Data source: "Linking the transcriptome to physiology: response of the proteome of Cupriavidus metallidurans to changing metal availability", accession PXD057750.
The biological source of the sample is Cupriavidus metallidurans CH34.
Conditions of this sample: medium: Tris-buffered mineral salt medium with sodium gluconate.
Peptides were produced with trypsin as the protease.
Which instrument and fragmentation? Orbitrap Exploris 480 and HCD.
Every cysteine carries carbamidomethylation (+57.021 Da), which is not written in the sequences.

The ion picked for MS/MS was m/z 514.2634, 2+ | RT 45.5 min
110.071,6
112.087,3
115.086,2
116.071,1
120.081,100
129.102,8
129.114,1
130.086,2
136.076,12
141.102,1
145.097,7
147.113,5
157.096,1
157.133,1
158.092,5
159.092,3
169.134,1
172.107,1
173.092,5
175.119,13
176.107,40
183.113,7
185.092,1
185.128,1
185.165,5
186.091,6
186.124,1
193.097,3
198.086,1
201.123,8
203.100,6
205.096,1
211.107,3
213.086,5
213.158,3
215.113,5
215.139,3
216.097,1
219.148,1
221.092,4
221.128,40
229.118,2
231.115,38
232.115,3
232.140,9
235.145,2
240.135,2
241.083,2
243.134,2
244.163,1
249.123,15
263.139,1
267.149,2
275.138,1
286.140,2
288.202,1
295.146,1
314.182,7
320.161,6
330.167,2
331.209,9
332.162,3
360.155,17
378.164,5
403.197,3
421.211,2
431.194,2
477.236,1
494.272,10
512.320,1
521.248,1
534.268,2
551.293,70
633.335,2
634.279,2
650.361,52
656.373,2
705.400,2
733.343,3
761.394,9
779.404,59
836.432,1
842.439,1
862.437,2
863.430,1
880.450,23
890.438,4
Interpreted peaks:
175.119  y1 +R
232.140  y2 +G
331.209  y3 +V
494.272  y4 +Y
551.293  y5 +G
650.361  y6 +V
779.404  y7 +E
880.450  y8 +T
249.123  b2 +FT
378.164  b3 +E
477.236  b4 +V
158.092  y1-17
215.113  y2-17
314.182  y3-17
534.268  y5-17
633.335  y6-17
761.394  y7-18
862.437  y8-18
863.430  y8-17
231.115  b2-18
360.155  b3-18
221.128  a2
129.102  int(VG-28)
157.096  int(VG)
193.097  int(GY-28)
201.123  int(EV-28)
211.107  int(EV-18)
221.092  int(GY)
229.118  int(EV)
235.145  int(YV-28)
263.139  int(YV)
286.140  int(EVG)
320.161  int(VGY)
330.167  int(TEV)
112.087  immonium R-17
120.081  immonium F
129.114  immonium R
136.076  immonium Y
First choice: FTEVGYVGR
Estimated confidence: very strong, 99%
Mods: none
Formula: C47H70N12O14
Calculated mass: 1026.5134 Da
Intensity explained: 77%
From protein: ATP-dependent protease ATPase subunit HslU (hslU, Q1LS58)
Taxon: Cupriavidus metallidurans
Neutral mass: 1026.512 Da